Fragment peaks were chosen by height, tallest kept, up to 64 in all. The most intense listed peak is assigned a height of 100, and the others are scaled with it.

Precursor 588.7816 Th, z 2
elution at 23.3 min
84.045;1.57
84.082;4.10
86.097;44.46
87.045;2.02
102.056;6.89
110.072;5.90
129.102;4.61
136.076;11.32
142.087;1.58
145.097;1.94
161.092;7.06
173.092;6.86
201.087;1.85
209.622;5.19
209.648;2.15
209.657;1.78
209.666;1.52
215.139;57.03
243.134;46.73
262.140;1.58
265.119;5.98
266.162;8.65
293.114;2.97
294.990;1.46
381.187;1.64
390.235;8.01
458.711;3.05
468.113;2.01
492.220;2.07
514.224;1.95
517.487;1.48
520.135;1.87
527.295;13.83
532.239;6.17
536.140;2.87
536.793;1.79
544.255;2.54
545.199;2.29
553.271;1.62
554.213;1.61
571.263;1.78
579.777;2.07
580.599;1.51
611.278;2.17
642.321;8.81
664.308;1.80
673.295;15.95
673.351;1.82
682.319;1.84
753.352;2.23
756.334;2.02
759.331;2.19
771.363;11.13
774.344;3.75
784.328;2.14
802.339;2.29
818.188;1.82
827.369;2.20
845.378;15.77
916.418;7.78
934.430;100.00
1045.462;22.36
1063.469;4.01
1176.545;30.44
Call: LEYEDHKTAA (confident, 99%)
Formula: C51H77N13O19
Calculated mass: 1175.5459 Da
Bonds covered: 9 of 9
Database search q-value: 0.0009
Protein's organism: Homo sapiens
Residues whose order the peaks leave open: none
Labelled peaks: 934.430 [y8]; 215.139 [a2]; 243.134 [b2]; 86.097 [Imm-L/I]; 1045.462 [y9-H2O]; 527.295 [y5]; 136.076 [Imm-Y]; 771.363 [y7]; 642.321 [y6]; 266.162 [int HK]; 390.235 [y4]; 916.418 [y8-H2O]; 161.092 [y2]; 102.056 [Imm-E]; 173.092 [int TA]; 532.239 [y9++]; 265.119 [int EY-CO]; 110.072 [Imm-H]; 84.082 [Imm-K-NH3]; 1063.469 [y9]; 458.711 [y8-H2O++]; 293.114 [int EY]; 544.255 [b9++]; 545.199 [int YEDH]; 753.352 [y7-H2O]; 579.777 [prec-H2O++]; 145.097 [int TA-CO]; 381.187 [int DHK]; 262.140 [y3]; 84.045 [Imm-E-H2O]

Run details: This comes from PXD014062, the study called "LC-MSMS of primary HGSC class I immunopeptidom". Species of origin: Homo sapiens. Recorded for this sample: material: ovarian tumor tissue; clinical group: high-grade serous ovarian carcinoma; extract: MHC class I immunoprecipitated peptides (W6/32). Peptides analyzed as is, no protease digest. MS/MS acquired on Q Exactive HF.